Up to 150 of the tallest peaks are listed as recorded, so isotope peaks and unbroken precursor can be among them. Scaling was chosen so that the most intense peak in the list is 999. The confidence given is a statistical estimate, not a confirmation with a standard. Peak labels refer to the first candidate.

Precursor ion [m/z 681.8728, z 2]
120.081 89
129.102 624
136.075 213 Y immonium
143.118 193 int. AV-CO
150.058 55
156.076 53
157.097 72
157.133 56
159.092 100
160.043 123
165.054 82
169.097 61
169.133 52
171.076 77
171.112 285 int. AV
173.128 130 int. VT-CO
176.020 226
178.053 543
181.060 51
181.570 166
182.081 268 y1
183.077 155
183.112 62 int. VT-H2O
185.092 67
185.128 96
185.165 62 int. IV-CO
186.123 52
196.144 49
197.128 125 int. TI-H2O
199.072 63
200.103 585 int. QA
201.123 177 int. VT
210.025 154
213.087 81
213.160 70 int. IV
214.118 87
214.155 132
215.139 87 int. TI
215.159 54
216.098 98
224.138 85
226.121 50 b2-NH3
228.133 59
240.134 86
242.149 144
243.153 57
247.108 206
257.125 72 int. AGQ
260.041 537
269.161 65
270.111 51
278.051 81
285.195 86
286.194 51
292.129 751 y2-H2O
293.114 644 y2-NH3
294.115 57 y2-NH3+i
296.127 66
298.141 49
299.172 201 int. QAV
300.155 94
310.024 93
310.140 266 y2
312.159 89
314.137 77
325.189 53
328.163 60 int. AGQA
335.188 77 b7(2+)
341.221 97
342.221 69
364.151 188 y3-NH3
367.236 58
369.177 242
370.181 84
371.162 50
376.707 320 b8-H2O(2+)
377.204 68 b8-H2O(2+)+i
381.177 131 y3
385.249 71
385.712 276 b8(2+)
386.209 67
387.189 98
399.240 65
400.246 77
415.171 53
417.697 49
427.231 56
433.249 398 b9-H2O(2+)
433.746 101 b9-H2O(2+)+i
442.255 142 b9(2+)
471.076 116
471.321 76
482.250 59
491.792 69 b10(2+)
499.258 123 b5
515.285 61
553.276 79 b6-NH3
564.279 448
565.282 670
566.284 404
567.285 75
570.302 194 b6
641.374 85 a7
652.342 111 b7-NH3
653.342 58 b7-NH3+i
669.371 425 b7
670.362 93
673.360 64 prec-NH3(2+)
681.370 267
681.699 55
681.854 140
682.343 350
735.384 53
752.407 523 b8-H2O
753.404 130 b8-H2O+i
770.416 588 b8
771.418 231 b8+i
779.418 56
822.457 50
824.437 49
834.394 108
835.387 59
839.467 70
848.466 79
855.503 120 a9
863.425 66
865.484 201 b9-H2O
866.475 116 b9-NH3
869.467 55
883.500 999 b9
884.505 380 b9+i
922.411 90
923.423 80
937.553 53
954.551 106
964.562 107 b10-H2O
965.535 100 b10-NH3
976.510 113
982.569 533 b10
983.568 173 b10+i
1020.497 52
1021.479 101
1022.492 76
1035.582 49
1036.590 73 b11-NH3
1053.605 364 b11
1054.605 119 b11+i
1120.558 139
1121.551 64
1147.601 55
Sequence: KNAGQAVTIVAQY
Certainty: very high
Modifications: none; Theoretical neutral mass: 1361.7303 Da; Error: +0.5 ppm; Explained intensity: 52%; Cleavages seen: 8 of 12; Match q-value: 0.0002; Protein's organism: Homo sapiens; Observed mass: 1361.731 Da; Residues whose order the peaks leave open: K1-Q5

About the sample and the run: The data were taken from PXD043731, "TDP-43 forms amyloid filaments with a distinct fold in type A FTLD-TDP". Sample from Homo sapiens. The sample was digested using chymotrypsin. Mass spectrometer: Orbitrap Eclipse. Fragmentation method: HCD.